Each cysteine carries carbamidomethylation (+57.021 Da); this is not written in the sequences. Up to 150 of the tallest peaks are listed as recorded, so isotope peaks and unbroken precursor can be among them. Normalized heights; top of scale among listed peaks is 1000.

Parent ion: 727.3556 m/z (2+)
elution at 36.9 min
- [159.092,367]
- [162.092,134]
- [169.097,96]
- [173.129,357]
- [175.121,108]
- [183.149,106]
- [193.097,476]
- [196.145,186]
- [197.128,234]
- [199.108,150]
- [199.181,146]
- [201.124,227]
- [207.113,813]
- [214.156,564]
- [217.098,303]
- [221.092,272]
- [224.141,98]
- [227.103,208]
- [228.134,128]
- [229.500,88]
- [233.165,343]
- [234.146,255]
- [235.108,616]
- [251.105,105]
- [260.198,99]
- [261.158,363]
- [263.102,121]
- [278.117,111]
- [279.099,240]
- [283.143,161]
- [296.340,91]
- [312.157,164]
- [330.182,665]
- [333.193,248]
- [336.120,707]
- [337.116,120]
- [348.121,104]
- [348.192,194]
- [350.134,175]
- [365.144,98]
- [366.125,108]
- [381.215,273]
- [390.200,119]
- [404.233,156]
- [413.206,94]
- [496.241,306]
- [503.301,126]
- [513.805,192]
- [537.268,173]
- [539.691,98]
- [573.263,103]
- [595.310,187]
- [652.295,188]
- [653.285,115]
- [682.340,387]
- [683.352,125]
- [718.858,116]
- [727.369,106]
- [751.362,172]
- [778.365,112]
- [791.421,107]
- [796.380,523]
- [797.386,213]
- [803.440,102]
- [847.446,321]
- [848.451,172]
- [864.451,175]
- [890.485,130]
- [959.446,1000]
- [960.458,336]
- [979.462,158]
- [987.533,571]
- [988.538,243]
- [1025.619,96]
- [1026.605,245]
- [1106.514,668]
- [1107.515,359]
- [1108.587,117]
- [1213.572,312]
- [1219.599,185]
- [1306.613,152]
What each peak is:
207.113	a2
217.098	b2-H2O
234.146	y2
235.108	b2
330.182	b3-H2O
348.192	b3
350.134	int. DFS
365.144	int. YNS
381.215	y3
496.241	y4
595.310	y5
682.340	y6
778.365	y7-H2O
796.380	y7
797.386	y7 M+1
959.446	y8
1106.514	y9
1107.515	y9 M+1
1219.599	y10
Ranking:
1) FSLFYNSVDFSK: near certain, 99%
PTMs: none | Elemental formula: C70H96N14O20 | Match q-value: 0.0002 | Neutral mass: 1452.697 Da | Stretches of unproven order: F1-S2, S11-K12

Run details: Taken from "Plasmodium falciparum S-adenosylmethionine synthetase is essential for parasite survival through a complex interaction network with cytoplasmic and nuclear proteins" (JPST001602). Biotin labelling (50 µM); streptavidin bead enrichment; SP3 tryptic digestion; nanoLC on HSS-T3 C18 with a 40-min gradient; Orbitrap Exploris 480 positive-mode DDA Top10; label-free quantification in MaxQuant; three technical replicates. The digest was prepared with trypsin. The experiment used HCD for fragmentation.